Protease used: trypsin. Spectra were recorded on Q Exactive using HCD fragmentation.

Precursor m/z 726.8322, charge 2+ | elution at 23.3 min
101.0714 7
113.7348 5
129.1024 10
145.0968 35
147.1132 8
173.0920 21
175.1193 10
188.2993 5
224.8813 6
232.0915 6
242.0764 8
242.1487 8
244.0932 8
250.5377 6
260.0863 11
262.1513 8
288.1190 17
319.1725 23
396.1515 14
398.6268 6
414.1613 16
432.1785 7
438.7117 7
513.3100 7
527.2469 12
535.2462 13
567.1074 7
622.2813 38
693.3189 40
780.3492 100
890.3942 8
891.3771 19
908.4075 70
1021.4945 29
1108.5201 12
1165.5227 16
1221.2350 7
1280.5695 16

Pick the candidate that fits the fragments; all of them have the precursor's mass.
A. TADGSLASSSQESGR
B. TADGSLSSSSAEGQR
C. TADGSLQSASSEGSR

Candidate C.

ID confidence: secure, 99%
Interpreted peaks: 101.07 is Imm-Q, 145.10 is a2+, 173.09 is b2+, 175.12 is y1+, 242.08 is int(DGS-H2O), 242.15 is int(LQ), 244.09 is int(ADG), 260.09 is int(DGS), 262.15 is y2+, 288.12 is b3+, 319.17 is y3+, 414.16 is b5-H2O+, 432.18 is b5+, 527.25 is b6-H2O+, 535.25 is y5+, 622.28 is y6+, 693.32 is y7+, 780.35 is y8+, 890.39 is y9-H2O+, 891.38 is y9-NH3+, 908.41 is y9+, 1021.49 is y10+, 1108.52 is y11+, 1280.57 is y13+